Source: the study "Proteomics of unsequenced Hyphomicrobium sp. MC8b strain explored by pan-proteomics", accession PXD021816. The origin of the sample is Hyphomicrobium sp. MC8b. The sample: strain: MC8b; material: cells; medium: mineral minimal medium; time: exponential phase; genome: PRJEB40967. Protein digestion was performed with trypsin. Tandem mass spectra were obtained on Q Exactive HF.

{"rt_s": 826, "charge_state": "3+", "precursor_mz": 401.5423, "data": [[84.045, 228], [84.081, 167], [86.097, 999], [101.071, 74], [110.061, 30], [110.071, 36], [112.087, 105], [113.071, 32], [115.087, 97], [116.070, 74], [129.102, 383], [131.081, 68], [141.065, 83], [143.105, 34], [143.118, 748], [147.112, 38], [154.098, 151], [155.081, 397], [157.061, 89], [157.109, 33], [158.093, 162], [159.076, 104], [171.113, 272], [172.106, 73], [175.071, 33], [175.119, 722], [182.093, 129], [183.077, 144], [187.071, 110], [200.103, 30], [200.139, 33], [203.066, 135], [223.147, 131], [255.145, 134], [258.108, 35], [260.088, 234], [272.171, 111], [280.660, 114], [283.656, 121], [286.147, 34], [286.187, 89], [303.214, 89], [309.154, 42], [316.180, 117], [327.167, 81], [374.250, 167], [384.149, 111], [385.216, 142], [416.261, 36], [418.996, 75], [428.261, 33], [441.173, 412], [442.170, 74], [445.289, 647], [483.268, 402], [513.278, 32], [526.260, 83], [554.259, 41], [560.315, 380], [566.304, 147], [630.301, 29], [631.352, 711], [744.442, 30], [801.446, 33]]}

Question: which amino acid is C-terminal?
Arginine, symbol R.

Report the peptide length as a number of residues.
The peptide is 12 residues long.

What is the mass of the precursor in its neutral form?
1201.605 Da; that is (m/z − 1.00728) times 3.

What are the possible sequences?
QASDGIADAAKR (almost certain)

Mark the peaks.
imm Q-NH3 at 84.045; imm K-NH3 at 84.081; imm L/I at 86.097; a1+ at 101.071; imm R-NH3 at 112.087; AS-CO internal at 131.081; AS-H2O internal at 141.065; GI-CO internal at 143.118; y1-H2O+ at 157.109; y1-NH3+ at 158.093; AS internal at 159.076; GI internal at 171.113; a2+ at 172.106; SD-CO internal at 175.071; y1+ at 175.119; b2-H2O+ at 182.093; b2-NH3+ at 183.077; AD internal at 187.071; b2+ at 200.103; AK internal at 200.139; SD internal at 203.066; y4++ at 223.147; ADA internal at 258.108; SDG internal at 260.088; y5++ at 280.660; y2-NH3+ at 286.187; y2+ at 303.214; y6++ at 316.180; y3+ at 374.250; b4-H2O+ at 384.149; y4-NH3+ at 428.261; b5-H2O+ at 441.173; y4+ at 445.289; b6-H2O+ at 554.259; y5+ at 560.315; y6+ at 631.352; y7+ at 744.442; y8+ at 801.446

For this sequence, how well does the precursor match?
The expected m/z is 401.5423, making the error 0.0 ppm.

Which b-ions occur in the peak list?
b2.

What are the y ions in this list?
y1, y2, y3, y4, y5, y6, y7 and y8.